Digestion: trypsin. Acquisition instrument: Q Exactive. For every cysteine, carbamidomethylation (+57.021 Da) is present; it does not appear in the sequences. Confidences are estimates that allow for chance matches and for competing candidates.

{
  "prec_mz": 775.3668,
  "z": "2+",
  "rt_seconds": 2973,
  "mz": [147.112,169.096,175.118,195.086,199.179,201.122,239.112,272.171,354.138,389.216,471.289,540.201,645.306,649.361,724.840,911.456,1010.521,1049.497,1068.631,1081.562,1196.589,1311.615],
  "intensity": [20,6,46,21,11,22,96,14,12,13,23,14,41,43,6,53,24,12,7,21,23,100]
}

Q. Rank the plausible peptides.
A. THN[+0.9840]DAVFDIYTPR (prob. 0.99)

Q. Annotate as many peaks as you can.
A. y1 at 175.118, b2 at 239.112, y2 at 272.171, b3 at 354.138, b5 at 540.201, y5 at 649.361, y12²⁺ at 724.840, y7 at 911.456, y8 at 1010.521, y9 at 1081.562, y10 at 1196.589, y11 at 1311.615